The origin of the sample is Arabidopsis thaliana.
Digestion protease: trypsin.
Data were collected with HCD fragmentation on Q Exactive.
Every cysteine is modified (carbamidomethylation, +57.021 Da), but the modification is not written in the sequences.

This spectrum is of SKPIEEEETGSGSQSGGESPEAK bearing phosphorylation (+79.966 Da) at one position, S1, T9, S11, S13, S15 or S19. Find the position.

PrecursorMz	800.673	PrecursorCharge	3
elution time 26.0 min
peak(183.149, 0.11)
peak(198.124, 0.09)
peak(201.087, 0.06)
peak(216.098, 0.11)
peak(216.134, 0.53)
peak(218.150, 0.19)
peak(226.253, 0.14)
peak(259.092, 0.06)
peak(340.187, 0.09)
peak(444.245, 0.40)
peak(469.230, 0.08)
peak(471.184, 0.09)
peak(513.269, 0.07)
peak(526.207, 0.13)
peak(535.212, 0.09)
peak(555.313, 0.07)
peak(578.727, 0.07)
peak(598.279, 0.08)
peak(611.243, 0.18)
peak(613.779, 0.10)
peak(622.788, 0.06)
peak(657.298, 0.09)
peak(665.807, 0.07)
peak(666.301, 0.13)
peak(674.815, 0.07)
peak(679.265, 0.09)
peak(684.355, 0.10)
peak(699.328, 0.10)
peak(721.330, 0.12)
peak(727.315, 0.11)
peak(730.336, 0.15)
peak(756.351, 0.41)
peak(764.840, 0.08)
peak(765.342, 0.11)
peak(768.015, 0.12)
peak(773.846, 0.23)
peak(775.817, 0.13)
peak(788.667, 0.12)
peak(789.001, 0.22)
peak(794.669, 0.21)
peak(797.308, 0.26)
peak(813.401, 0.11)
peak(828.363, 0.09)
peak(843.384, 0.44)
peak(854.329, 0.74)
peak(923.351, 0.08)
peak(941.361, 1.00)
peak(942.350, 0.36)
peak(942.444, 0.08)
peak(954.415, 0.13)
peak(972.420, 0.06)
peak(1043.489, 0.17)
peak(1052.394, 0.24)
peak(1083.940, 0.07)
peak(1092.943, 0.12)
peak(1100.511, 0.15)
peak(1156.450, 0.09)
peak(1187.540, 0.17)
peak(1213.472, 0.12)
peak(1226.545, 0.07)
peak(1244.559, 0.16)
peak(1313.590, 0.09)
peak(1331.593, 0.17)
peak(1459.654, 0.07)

The modification is assigned to S19: SKPIEEEETGSGSQSGGES[+79.9663]PEAK. The ions b15^2 at 773.846, y7 at 797.308 and y8 at 854.329 fit S19 and not S15. The modification must be on S19, not on S13, to fit y7 at 797.308, y8 at 854.329 and y9 at 941.361. Localization to S19 is in line with y7 at 797.308, y8 at 854.329 and y9 at 941.361; localization to S11 is not.

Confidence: very strong
Fragment matches:
b2-H2O: 198.124
int EA: 201.087
int SQ: 216.098
b2: 216.134
y2: 218.150
int EE: 259.092
int PIE: 340.187
y4: 444.245
int PIEE: 469.230
y9^2: 471.184
y5-H3PO4: 513.269
y10-H2O^2: 526.207
y10^2: 535.212
b5: 555.313
y11^2: 578.727
y5: 611.243
b12-H2O^2: 613.779
b12^2: 622.788
b13-H2O^2: 657.298
b13^2: 666.301
y14^2: 679.265
b6: 684.355
y7-H3PO4: 699.328
b14-H2O^2: 721.330
int PIEEEE: 727.315
b14^2: 730.336
y8-H3PO4: 756.351
b15-H2O^2: 764.840
b15-H2O^2 13C: 765.342
p-H3PO4^3: 768.015
b15^2: 773.846
p-H2O^3: 794.669
y7: 797.308
b7: 813.401
y9-H3PO4: 843.384
y8: 854.329
y18^2: 923.351
y9: 941.361
b8: 942.444
b9: 1043.489
y10-NH3: 1052.394
y21-H2O^2: 1083.940
y21^2: 1092.943
b10: 1100.511
y11: 1156.450
b11: 1187.540
y12: 1213.472
b12-H2O: 1226.545
b12: 1244.559
b13-H2O: 1313.590
b13: 1331.593
b14: 1459.654